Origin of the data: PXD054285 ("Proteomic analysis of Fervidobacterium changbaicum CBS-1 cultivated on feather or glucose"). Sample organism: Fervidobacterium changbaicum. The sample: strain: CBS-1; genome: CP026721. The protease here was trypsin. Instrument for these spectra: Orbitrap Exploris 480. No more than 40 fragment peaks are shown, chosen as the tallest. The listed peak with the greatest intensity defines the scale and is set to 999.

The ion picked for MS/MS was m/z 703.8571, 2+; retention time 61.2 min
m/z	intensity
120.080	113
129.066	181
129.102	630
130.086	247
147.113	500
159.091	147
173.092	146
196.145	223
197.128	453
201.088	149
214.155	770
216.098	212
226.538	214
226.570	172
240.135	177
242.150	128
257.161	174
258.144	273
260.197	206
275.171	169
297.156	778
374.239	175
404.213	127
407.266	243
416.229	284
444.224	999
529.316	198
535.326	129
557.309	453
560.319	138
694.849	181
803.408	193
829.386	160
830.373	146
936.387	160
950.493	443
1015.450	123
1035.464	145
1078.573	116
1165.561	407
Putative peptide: QISQFNEWVQK, probability 99%
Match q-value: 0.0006
Species: Fervidobacterium changbaicum
Neutral mass: 1405.700 Da
Assigned peaks: 147.113 y1 +K | 275.171 y2 +Q | 374.239 y3 +V | 560.319 y4 +W | 803.408 y6 +NE | 1165.561 y9 +SQF | 242.150 b2 +QI | 129.102 y1-H2O | 130.086 y1-NH3 | 257.161 y2-H2O | 258.144 y2-NH3 | 829.386 b7-H2O | 830.373 b7-NH3 | 214.155 a2 | 694.849 p-H2O++ | 120.080 imm F | 159.091 imm W